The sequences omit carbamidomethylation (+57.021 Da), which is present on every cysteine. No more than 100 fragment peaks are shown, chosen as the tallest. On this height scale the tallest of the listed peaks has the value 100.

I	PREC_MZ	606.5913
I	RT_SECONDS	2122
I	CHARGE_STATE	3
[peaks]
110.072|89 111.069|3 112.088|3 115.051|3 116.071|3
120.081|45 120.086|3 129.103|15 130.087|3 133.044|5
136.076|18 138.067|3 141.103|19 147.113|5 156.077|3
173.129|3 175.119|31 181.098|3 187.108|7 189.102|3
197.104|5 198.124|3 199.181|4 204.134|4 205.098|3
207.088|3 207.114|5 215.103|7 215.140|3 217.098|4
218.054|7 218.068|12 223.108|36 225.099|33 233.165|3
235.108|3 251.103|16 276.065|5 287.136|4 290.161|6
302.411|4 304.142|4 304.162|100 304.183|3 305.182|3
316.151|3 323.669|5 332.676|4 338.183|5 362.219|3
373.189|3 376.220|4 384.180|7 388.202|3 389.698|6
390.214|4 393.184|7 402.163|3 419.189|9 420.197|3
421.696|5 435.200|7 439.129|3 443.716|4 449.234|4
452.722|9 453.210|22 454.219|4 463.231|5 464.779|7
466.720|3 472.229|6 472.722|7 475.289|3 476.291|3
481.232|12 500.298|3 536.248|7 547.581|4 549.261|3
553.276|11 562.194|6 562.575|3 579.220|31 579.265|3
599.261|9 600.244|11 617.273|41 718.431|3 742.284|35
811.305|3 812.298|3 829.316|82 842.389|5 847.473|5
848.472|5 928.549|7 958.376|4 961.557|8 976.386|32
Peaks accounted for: [(175.119, "y1+ +R"), (304.162, "y2+ +E"), (419.189, "y3+ +D"), (579.220, "y4+ +C"), (742.284, "y5+ +Y"), (829.316, "y6+ +S"), (976.386, "y7+ +F"), (225.099, "b2+ +HS"), (338.183, "b3+ +L"), (453.210, "b4+ +D"), (600.244, "b5+ +M(+15.99)"), (842.389, "b6+ +K(+114.04)"), (421.696, "b6++"), (287.136, "y2-NH3+"), (402.163, "y3-NH3+"), (562.194, "y4-NH3+"), (811.305, "y6-H2O+"), (958.376, "y7-H2O+"), (207.088, "b2-H2O+"), (435.200, "b4-H2O+"), (536.248, "b5-CH4SO+"), (197.104, "a2+"), (207.114, "int FS-CO"), (217.098, "int FS-H2O"), (223.108, "int SY-CO"), (235.108, "int FS"), (251.103, "int SY"), (276.065, "int CD"), (316.151, "int SLD"), (362.219, "int K(+114.04)F-CO"), (390.214, "int K(+114.04)F"), (439.129, "int YCD"), (110.072, "Imm-H"), (112.088, "Imm-R-NH3"), (120.081, "Imm-F"), (133.044, "Imm-C(cam)"), (136.076, "Imm-Y")]
Putative IDs:
1) HSLDM(+15.99)K(+114.04)FSYCDER: 0.99
Mods: oxidation on M5 and a diglycine remnant of ubiquitin on K6 | Calculated mass: 1816.7509 Da | Mass error: +0.7 ppm | Share of listed intensity explained: 66% | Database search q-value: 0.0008 | Protein's organism: Homo sapiens | Precursor neutral mass: 1816.752 Da | Order not shown by the fragments: H1-S2

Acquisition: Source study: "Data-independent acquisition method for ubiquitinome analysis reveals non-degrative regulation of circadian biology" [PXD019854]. The analysed material came from Homo sapiens. Sample conditions: strain: U2OS; material: cells; treatment: MG132 (proteasome inhibitor); dose: 10 µM; time: 4 h; medium: DMEM with 10% fetal bovine serum; extract: diGly (K-ε-GG) antibody enrichment; fraction: pool P2. Proteins were digested with trypsin. Fragment spectra were generated by HCD and measured on Q Exactive.